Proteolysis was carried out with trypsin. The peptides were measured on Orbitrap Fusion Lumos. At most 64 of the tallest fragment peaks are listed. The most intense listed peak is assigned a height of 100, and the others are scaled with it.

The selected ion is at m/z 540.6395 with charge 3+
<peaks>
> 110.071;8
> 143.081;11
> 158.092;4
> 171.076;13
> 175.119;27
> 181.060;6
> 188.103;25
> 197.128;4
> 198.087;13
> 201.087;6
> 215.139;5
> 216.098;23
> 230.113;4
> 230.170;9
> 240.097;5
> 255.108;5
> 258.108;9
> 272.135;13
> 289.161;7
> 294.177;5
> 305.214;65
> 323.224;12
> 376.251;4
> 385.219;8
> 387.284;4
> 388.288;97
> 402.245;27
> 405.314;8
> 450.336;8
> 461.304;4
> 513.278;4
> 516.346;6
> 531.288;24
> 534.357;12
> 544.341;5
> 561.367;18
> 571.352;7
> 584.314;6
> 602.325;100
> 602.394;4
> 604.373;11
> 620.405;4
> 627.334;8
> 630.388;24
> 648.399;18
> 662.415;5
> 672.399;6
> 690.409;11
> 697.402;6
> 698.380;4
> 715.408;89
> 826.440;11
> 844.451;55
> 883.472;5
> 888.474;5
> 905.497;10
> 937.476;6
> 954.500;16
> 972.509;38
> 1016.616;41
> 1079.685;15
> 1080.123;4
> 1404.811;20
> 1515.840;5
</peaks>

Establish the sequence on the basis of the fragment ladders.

Precursor m/z = 540.6395, charge = 3+, neutral mass = 1618.897 Da.

Start at 19.018 (water plus a proton) and follow the y series from the C-terminus:
y1 175.119: +156.101 = R
y2 289.161: +114.042 = N
y3 402.245: +113.084 = L/I
y4 531.288: +129.043 = E
y5 602.325: +71.037 = A
y6 715.408: +113.083 = L/I
y7 844.451: +129.043 = E
y8 972.509: +128.058 = Q
y9 1404.811: +432.302 = K(+304.21)
Step from the final y ion to the whole peptide (MH+): 215.09 = a gap, perhaps N + T, or Q + S

Here is the b series, read from the N-terminus and starting from a proton (1.007):
b2 216.098: +215.091 = a gap, perhaps N + T, or Q + S
b3 648.399: +432.301 = K(+304.21)
b5 905.497: +257.098 = a gap, perhaps A + W, or E + Q

Together the steps give <215.091>K(+304.21)QELAELNR, with each open stretch written as its mass. I and L are not distinguished.

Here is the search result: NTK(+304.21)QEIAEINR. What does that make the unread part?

215.091 = NT (calculated 215.091)
Calculated mass 1618.896 Da; observed 1618.897 Da.

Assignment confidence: firm, 99%
Marked peaks:
- 158.092: y1-NH3
- 175.119: y1
- 188.103: a2
- 198.087: b2-H2O
- 201.087: int AE
- 216.098: b2
- 230.113: int QE-CO
- 240.097: int QE-H2O
- 258.108: int QE
- 272.135: y2-NH3
- 289.161: y2
- 305.214: cleaved tag
- 385.219: y3-NH3
- 402.245: y3
- 513.278: y4-H2O
- 516.346: int TK(+304.21)-H2O
- 531.288: y4
- 534.357: int TK(+304.21)
- 561.367: int K(+304.21)Q
- 584.314: y5-H2O
- 602.325: y5
- 620.405: a3
- 630.388: b3-H2O
- 648.399: b3
- 662.415: int TK(+304.21)Q
- 672.399: int K(+304.21)QE-H2O
- 690.409: int K(+304.21)QE
- 697.402: y6-H2O
- 698.380: y6-NH3
- 715.408: y6
- 826.440: y7-H2O
- 844.451: y7
- 888.474: b5-NH3
- 905.497: b5
- 954.500: y8-H2O
- 972.509: y8
- 1404.811: y9